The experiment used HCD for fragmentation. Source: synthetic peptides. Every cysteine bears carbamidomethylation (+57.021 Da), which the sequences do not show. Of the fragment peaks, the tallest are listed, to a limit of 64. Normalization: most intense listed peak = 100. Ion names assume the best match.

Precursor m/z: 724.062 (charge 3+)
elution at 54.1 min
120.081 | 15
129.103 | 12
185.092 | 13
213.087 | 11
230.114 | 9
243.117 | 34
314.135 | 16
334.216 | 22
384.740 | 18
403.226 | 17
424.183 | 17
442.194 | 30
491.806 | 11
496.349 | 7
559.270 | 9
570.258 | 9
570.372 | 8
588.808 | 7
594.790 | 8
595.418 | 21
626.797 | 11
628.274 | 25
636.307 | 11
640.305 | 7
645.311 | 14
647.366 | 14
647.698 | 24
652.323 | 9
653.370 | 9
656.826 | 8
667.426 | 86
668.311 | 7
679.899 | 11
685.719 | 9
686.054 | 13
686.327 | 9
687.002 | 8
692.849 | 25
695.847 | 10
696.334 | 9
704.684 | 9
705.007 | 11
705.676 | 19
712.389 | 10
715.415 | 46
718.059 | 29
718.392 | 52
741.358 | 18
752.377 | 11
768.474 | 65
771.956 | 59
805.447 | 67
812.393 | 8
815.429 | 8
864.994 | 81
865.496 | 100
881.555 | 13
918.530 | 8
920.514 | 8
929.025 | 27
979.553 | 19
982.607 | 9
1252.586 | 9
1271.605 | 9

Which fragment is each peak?
mz,ion
120.08,F immonium
185.09,a2
213.09,b2
230.11,TQ internal
314.14,b3
334.22,y6++
384.74,y7++
424.18,b4-H2O
442.19,b4
491.81,y9++
570.37,y5
628.27,b5
653.37,y18+++
667.43,y6
679.90,y13++
685.72,y19+++
686.05,y19+++ M+1
715.42,y14++
718.06,precursor-H2O+++
718.39,precursor-NH3+++
741.36,b6
768.47,y7
771.96,y15++
812.39,b7
864.99,y16++
865.50,y16++ M+1
881.56,y8
920.51,y17-NH3++
929.03,y17++
979.55,y18++
982.61,y9
1271.61,b12-H2O

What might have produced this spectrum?
DPTQWIATFGATITPPAVKR (99%)